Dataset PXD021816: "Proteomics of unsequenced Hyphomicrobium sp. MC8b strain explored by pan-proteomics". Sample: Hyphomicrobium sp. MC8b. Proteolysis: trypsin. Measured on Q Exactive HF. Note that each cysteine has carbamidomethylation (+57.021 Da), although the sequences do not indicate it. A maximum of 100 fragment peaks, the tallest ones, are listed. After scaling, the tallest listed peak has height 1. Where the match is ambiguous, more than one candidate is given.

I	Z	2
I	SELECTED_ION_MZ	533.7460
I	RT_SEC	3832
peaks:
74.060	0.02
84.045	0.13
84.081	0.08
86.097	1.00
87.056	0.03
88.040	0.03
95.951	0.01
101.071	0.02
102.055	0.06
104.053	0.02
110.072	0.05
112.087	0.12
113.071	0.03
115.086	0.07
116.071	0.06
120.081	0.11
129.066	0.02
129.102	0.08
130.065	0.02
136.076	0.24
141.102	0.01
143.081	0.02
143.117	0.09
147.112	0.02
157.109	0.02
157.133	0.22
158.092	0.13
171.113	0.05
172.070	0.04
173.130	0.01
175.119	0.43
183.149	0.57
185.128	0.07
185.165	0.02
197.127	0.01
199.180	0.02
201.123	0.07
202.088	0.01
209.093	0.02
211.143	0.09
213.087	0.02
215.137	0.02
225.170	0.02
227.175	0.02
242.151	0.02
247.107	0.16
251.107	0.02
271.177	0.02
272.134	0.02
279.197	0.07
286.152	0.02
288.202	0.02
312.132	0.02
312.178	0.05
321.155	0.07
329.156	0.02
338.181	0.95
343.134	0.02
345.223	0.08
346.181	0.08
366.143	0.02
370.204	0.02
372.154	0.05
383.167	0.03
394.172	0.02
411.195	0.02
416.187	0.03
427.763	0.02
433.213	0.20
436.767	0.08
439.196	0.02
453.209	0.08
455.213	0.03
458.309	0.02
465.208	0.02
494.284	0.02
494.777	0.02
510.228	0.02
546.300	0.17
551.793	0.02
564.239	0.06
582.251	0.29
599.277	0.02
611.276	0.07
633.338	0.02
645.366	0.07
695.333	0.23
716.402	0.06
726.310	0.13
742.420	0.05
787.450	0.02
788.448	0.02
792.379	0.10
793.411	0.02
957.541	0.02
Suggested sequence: [-17.0265]-QYPIEDYR [near certain]
Modified residues: cyclisation to pyroglutamate on the N-terminus | Elemental formula: C49H67N11O16 | Theoretical neutral mass: 1065.4767 Da | Mass error: +0.7 ppm | Intensity explained: 60% | Bonds covered: 5 of 7 | Precursor neutral mass: 1065.477 Da
Peaks accounted for: immonium L/I = 86.10 | y2+ = 338.18 | int PI-CO = 183.15 | y1+ = 175.12 | y4+ = 582.25 | immonium Y = 136.08 | y5+ = 695.33 | a2+ = 247.11 | a1+ = 84.05 | y1-NH3+ = 158.09 | immonium R-NH3 = 112.09 | int PI = 211.14 | y3+ = 453.21 | y2-NH3+ = 321.16 | immonium E = 102.06 | y4-H2O+ = 564.24 | b3+ = 372.15 | int PIED = 455.21 | immonium D = 88.04 | y1-H2O+ = 157.11 | immonium Q = 101.07
Probably mixed in: AINGNGIVAAAVLSGNR, 3+, precursor 532.96. Ions: b2+ = 185.13 | y3+ = 346.18 | y4+ = 433.21 | y5+ = 546.30 | y6+ = 645.37 | y7+ = 716.40 | y10+ = 957.54